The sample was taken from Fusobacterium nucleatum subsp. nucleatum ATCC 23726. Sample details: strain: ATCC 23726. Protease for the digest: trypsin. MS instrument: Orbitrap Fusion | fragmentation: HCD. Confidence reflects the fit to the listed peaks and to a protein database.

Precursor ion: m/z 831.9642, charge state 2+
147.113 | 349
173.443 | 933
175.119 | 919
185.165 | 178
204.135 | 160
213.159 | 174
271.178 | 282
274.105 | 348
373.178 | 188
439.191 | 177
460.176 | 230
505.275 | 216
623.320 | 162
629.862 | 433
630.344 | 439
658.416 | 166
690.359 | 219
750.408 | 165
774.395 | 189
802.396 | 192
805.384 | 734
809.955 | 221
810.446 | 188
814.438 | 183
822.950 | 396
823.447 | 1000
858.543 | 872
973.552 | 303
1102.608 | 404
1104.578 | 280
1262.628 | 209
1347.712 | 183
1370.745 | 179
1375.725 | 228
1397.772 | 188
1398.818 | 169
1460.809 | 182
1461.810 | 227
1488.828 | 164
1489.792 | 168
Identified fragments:
| m/z | ion |
|---|---|
| 175.119 | y_1 |
| 185.165 | IV-28 internal |
| 213.159 | IV internal |
| 271.178 | y_2-17 |
| 623.320 | b_11-17^2 |
| 629.862 | y_11^2 |
| 658.416 | y_6 |
| 690.359 | b_5 |
| 805.384 | b_6 |
| 822.950 | precursor-18^2 |
| 823.447 | precursor-17^2 |
| 858.543 | y_8 |
| 973.552 | y_9 |
| 1102.608 | y_10 |
| 1104.578 | b_9 |
| 1262.628 | b_11 |
| 1370.745 | y_12-17 |
| 1375.725 | b_12 |
| 1460.809 | a_13 |
| 1461.810 | a_13 13C |
| 1488.828 | b_13 |
Shortlist:
* FKEREDSIVTGIIR, high
PTMs: none
Formula: C73H123N21O23
Monoisotopic mass: 1661.9101 Da
Error: +2.3 ppm
Taxon: Fusobacterium nucleatum
Measured neutral mass: 1661.914 Da
Order taken from the database: F1-E3, S7-I8, T10-G11